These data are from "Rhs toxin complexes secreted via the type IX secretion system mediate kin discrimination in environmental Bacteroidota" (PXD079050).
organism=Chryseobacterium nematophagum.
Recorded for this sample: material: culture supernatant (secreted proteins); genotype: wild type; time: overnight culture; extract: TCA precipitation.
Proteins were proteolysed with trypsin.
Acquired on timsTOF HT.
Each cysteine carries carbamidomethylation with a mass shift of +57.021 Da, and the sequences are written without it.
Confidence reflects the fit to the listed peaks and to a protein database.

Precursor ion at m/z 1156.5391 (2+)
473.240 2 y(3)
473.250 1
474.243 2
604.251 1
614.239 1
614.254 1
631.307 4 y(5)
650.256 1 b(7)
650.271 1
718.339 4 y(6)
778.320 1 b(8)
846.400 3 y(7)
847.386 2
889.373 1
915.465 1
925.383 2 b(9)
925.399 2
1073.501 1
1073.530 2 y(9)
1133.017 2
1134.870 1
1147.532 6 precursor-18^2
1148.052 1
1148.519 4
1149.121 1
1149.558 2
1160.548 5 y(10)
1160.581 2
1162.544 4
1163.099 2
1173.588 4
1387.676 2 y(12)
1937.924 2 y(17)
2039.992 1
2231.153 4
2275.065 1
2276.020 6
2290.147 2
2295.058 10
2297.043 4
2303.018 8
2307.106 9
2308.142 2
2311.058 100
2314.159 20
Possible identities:
- DGTTSSTQFNISNLQSGTYYK (confidence 90%)
Calculated monoisotopic mass: 2311.0604 Da
Matched intensity: 13%
Protein match: T9SS C-terminal target domain-containing protein (D1632_11815, A0A3M7L6F8)
Taxon: Chryseobacterium nematophagum
Measured neutral mass: 2311.064 Da
Residues the ladder does not order: D1-T4, S5-T7, N10-I11, N13-L14, G17-T18, Y19-K21